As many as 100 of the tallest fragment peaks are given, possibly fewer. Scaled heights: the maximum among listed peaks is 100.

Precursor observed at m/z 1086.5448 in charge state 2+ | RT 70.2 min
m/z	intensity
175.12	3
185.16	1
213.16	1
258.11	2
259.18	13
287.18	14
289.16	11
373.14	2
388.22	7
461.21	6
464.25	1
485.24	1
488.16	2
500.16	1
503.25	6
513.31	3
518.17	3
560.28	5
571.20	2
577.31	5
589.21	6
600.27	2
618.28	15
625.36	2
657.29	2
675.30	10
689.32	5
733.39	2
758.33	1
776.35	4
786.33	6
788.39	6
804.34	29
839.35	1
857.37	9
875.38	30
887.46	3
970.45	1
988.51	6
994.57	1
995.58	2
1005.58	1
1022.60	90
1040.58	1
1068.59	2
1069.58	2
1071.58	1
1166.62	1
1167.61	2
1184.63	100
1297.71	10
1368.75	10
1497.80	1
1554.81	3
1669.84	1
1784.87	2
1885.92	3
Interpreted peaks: 175.12: y1 +R, 289.16: y2 +N, 461.21: y4 +GD, 560.28: y5 +V, 689.32: y6 +E, 788.39: y7 +V, 887.46: y8 +V, 988.51: y9 +T, 1184.63: y11 +PV, 1297.71: y12 +I, 1368.75: y13 +A, 1497.80: y14 +E, 1554.81: y15 +G, 1669.84: y16 +D, 1784.87: y17 +D, 1885.92: y18 +T, 287.18: b2 +[Delta:H(2)C(2)]-IF, 388.22: b3 +T, 503.25: b4 +D, 618.28: b5 +D, 675.30: b6 +G, 804.34: b7 +E, 875.38: b8 +A, 1166.62: y11-H2O, 1167.61: y11-NH3, 485.24: b4-H2O, 600.27: b5-H2O, 657.29: b6-H2O, 786.33: b7-H2O, 857.37: b8-H2O, 970.45: b9-H2O, 259.18: a2, 776.35: a7, 258.11: int. GEA, 373.14: int. DGEA, 625.36: int. PVTVVE
Interpretation: [Delta:H(2)C(2)]-IFTDDGEAIPVTVVEVGDNR
Probability: 0.85
Other candidates: none
Precursor error: +0.2 ppm
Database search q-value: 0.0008
Protein's organism: Cupriavidus necator

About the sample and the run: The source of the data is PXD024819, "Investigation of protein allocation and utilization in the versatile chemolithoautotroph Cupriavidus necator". This sample is of Cupriavidus necator H16 origin. Digestion protease: trypsin. The peptide ions were fragmented by HCD; the mass spectrometer was Q Exactive HF.